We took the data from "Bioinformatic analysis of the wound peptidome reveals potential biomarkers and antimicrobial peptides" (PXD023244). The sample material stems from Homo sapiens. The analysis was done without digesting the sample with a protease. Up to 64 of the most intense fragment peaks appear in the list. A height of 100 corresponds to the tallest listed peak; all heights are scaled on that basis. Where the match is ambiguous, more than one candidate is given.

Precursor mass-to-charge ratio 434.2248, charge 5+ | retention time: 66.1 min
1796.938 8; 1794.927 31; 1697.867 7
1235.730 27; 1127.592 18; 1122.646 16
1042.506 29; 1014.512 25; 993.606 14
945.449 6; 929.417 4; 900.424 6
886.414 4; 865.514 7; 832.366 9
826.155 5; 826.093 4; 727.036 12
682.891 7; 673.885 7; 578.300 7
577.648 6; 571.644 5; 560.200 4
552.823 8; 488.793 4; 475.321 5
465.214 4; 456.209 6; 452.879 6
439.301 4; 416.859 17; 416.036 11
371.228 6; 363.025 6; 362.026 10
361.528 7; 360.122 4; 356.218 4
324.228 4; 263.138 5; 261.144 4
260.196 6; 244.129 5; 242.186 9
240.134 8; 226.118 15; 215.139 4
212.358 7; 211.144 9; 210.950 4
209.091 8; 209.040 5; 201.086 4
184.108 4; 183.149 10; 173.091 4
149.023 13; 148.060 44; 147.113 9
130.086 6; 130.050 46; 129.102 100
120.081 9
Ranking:
1. [+42.0106]-SDKPDM[+15.9949]AEIEKFDKSKLK, almost certain
Modified residues: acetylation on the N-terminus and oxidation on M6
Chemical formula: C94H155N23O33S
Theoretical neutral mass: 2166.0878 Da
Error: -0.1 ppm
Protein's organism: Homo sapiens
Order taken from the database: D2-K3, D5-A7, F12-K14, S15-K16
Fragment annotation:
ion	m/z
y1-H2O+	129.102
b1+	130.050
y15+	1794.927
y10+	1235.730
y9+	1122.646
y8+	993.606
y2-H2O+	242.186
y1+	147.113
imm F	120.081
y9-H2O++	552.823
y11++	682.891
y11-H2O++	673.885
y7+	865.514
y14+	1697.867
y2+	260.196
y1-NH3+	130.086
b16-H2O++	945.449
int IEK	371.228
int DKPD	456.209
y4+	475.321
int PDM[+15.9949]AE	560.200
y8-NH3++	488.793
int PDM[+15.9949]	360.122